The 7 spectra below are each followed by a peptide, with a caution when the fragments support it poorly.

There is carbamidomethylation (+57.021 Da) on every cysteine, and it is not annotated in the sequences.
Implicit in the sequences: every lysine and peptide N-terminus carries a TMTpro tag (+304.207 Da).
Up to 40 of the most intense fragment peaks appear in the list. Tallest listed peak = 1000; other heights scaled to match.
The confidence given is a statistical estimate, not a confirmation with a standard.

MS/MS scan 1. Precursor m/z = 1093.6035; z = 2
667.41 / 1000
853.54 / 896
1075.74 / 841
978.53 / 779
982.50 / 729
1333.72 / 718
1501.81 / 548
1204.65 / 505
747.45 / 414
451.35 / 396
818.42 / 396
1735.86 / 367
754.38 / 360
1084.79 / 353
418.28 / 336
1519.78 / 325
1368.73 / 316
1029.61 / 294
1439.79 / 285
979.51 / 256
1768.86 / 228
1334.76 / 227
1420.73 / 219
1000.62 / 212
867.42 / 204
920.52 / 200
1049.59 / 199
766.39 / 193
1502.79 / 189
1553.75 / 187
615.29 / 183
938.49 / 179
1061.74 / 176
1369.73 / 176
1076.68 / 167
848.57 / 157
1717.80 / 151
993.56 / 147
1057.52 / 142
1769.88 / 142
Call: LSQNACILESVSEK, 99%
Modified residues: only the fixed ones
Precursor error: +0.7 ppm
Intensity explained: 75%
Bond coverage: 10 of 13
Residues the ladder does not order: S2-Q3, S12-E13
Annotation: 451.35 = y1, 667.41 = y3, 766.39 = y4, 853.54 = y5, 982.50 = y6, 1368.73 = y9, 1439.79 = y10, 1553.75 = y11, 1768.86 = y13, 418.28 = b1, 747.45 = b4, 818.42 = b5, 978.53 = b6, 1204.65 = b8, 1333.72 = b9, 1420.73 = b10, 1519.78 = b11, 1735.86 = b13, 615.29 = b3-H2O, 1501.81 = b11-H2O, 1717.80 = b13-H2O, 1084.79 = p-H2O++, 979.51 = b6 isotope, 1334.76 = b9 isotope, 1369.73 = y9 isotope, 1769.88 = y13 isotope

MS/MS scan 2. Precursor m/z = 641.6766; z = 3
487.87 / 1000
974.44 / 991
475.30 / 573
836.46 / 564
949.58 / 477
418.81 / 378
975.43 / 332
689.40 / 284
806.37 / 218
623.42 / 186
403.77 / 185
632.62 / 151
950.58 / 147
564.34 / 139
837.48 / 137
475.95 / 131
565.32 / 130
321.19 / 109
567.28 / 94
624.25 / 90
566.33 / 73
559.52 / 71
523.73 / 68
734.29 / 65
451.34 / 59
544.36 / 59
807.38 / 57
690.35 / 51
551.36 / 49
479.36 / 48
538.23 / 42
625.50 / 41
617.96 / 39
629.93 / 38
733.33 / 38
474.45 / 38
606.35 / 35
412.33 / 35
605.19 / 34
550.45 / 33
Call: DLGVFIPAPM(ox)AQGMR, 75%; alternatively DLGVFIPAPMAQGM(ox)R, 15%
The fragments leave the site open.
Annotation (first sequence): 806.37 = y7, 403.77 = y7++, 974.44 = y9, 487.87 = y9++, 617.96 = y11++, 689.40 = b4, 836.46 = b5, 418.81 = b5++, 949.58 = b6, 475.30 = b6++, 523.73 = b7++, 559.52 = b8++, 550.45 = b8-H2O++, 690.35 = b4 isotope, 807.38 = y7 isotope, 837.48 = b5 isotope, 950.58 = b6 isotope, 975.43 = y9 isotope

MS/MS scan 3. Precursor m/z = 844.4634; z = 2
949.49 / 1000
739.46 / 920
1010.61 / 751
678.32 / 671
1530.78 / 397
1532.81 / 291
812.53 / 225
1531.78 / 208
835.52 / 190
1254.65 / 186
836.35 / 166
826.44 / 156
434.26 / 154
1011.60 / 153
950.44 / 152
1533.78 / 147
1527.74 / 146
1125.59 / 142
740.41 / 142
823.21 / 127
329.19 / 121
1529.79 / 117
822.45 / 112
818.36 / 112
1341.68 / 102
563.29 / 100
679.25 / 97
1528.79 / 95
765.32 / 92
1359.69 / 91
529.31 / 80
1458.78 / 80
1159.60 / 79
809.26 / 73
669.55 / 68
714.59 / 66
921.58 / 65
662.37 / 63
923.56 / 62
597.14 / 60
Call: EEDSAIPITVPGR, 99%
Modified residues: only the fixed ones
Precursor error: +0.6 ppm
Intensity explained: 67%
Bond coverage: 8 of 12
Residues the ladder does not order: P7-I8, T9-V10, P11-R13
Annotation: 329.19 = y3, 529.31 = y5, 739.46 = y7, 923.56 = y9, 1010.61 = y10, 1125.59 = y11, 1254.65 = y12, 434.26 = b1, 563.29 = b2, 678.32 = b3, 765.32 = b4, 836.35 = b5, 949.49 = b6, 1159.60 = b8, 1359.69 = b10, 818.36 = b5-H2O, 1341.68 = b10-H2O, 921.58 = a6, 679.25 = b3 isotope, 740.41 = y7 isotope, 950.44 = b6 isotope, 1011.60 = y10 isotope

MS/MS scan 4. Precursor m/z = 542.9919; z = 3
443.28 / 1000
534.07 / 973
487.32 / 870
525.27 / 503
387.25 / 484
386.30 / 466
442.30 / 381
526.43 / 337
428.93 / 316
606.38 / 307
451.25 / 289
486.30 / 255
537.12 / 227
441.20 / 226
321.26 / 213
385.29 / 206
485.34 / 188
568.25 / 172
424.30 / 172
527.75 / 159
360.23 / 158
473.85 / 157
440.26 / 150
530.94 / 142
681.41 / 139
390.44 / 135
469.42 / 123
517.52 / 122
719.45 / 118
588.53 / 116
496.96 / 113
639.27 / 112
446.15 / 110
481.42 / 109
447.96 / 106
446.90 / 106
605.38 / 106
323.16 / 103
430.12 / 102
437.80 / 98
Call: STLLQVLQHQR, 90%
Modified residues: only the fixed ones
Precursor error: +0.1 ppm
Intensity explained: 14%
Bond coverage: 6 of 10
Residues the ladder does not order: S1-L3, H9-R11
Annotation: 440.26 = y3, 568.25 = y4, 681.41 = y5, 606.38 = b3, 719.45 = b4, 424.30 = b5++, 473.85 = b6++, 537.12 = p-H2O+++

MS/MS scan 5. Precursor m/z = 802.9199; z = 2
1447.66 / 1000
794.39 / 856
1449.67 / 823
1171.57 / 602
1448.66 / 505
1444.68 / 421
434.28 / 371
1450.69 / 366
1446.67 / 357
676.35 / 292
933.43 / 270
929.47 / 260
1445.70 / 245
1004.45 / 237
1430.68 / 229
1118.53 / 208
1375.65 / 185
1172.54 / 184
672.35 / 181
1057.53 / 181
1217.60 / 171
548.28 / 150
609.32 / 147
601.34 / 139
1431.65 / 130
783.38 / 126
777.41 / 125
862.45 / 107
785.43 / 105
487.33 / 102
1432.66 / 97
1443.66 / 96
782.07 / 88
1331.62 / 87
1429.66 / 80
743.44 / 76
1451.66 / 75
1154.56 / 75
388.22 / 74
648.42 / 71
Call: ENQEGAANVNVR, 99%
Modified residues: only the fixed ones
Precursor error: +0.8 ppm
Intensity explained: 54%
Bond coverage: 10 of 11
Residues the ladder does not order: E4-G5
Annotation: 388.22 = y3, 487.33 = y4, 601.34 = y5, 672.35 = y6, 743.44 = y7, 929.47 = y9, 1057.53 = y10, 1171.57 = y11, 434.28 = b1, 548.28 = b2, 676.35 = b3, 862.45 = b5, 933.43 = b6, 1004.45 = b7, 1118.53 = b8, 1217.60 = b9, 1331.62 = b10, 1430.68 = b11, 783.38 = y8-NH3, 1154.56 = y11-NH3, 648.42 = a3, 777.41 = a4, 794.39 = p-H2O++, 1172.54 = y11 isotope, 1431.65 = b11 isotope

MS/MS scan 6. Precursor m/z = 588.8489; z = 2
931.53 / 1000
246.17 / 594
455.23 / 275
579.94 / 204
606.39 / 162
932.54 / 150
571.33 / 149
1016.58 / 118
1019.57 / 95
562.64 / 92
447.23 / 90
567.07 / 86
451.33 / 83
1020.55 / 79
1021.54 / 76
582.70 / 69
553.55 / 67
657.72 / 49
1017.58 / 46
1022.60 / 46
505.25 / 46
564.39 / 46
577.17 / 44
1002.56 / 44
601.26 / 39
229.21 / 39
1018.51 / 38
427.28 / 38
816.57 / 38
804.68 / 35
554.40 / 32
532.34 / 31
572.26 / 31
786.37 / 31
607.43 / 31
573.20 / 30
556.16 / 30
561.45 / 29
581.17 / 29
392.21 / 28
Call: SLTPLDAR, 99%
Modified residues: only the fixed ones
Precursor error: -0.2 ppm
Intensity explained: 58%
Bond coverage: 6 of 7
Residues the ladder does not order: P4-L5
Annotation: 246.17 = y2, 571.33 = y5, 392.21 = b1, 505.25 = b2, 606.39 = b3, 816.57 = b5, 931.53 = b6, 1002.56 = b7, 579.94 = p-H2O++, 572.26 = y5 isotope, 607.43 = b3 isotope, 932.54 = b6 isotope

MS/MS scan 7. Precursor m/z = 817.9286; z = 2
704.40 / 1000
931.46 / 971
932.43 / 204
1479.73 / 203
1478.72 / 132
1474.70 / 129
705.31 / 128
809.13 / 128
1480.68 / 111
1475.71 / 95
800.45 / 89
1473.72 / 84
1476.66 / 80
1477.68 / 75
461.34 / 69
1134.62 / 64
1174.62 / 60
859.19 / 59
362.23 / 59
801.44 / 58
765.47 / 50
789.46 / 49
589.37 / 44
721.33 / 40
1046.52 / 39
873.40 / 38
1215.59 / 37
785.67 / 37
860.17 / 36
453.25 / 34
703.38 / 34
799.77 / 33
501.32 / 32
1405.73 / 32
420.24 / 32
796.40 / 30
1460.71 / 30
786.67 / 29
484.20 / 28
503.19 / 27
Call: GVQDLPGYYYR, 99%
Modified residues: only the fixed ones
Precursor error: +0.1 ppm
Intensity explained: 68%
Bond coverage: 7 of 10
Residues the ladder does not order: L5-P6, G7-Y8
Annotation: 501.32 = y3, 721.33 = y5, 931.46 = y7, 1046.52 = y8, 1174.62 = y9, 362.23 = b1, 461.34 = b2, 589.37 = b3, 704.40 = b4, 1134.62 = b8, 1460.71 = b10, 484.20 = y3-NH3, 703.38 = y5-H2O, 800.45 = b5-NH3, 789.46 = a5, 809.13 = p-H2O++, 705.31 = b4 isotope, 932.43 = y7 isotope

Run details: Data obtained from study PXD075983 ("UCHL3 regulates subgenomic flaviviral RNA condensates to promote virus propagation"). This one is from Homo sapiens. The study asks which host proteins associate with Zika virus subgenomic flaviviral RNA (sfRNA) during infection. HEK293 cells expressing a BoxB-tagged sfRNA or a control RNA motif together with the BASU biotin ligase were infected with Zika virus or mock-infected, and biotinylated proteins were captured on streptavidin and quantified by isobaric-labelled LC-MS/MS. The proteins had been digested by trypsin. Setup: Q Exactive HF, CID. Expect fragment mass errors of up to 0.5 m/z.